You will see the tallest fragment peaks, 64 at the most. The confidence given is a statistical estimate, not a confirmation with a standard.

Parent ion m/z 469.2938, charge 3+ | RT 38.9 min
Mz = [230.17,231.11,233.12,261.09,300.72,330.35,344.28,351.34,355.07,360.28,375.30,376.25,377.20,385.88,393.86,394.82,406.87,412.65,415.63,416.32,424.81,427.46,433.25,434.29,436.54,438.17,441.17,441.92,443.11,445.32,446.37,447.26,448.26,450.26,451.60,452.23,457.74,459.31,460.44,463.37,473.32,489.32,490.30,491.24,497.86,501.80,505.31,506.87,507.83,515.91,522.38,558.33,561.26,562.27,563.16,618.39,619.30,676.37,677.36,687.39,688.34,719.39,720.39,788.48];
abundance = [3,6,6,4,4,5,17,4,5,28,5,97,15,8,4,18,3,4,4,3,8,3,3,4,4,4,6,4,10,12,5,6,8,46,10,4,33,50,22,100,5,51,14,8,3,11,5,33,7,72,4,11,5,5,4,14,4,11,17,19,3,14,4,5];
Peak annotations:
ion	m/z
b(4)++	344.28
y(4)++	360.28
y(1)	376.25
y(1) 13C	377.20
b(5)-H2O++	385.88
b(5)++	394.82
y(5)++	424.81
b(2)	445.32
b(2) 13C	446.37
b(6)-H2O++	450.26
b(6)++	459.31
precursor-H2O+++	463.37
y(2)	489.32
y(2) 13C	490.30
b(7)-H2O++	506.87
b(7)++	515.91
b(3)	558.33
y(3)	618.39
y(3) 13C	619.30
b(4)	687.39
b(4) 13C	688.34
y(4)	719.39
y(4) 13C	720.39
b(5)	788.48
Candidate sequences:
* SK(+229.16)IETEIK(+229.16): 99%
Mods: a TMT 6/10/11-plex tag on K2 and a TMT 6/10/11-plex tag on K8 | Chemical formula: C57[13C]8H114N12[15N]2O19 | Monoisotopic mass: 1404.8594 Da | Precursor error: +0.1 ppm | Explained intensity: 71% | Bonds covered: 6 of 7 | Organism: Homo sapiens | Neutral mass: 1404.860 Da | Stretches of unproven order: S1-K2

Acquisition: The sample was taken from Homo sapiens. Enzymatic digestion was performed using trypsin. Data were collected with CID fragmentation on Orbitrap Fusion Lumos. Fragment m/z values are accurate only to about 0.5.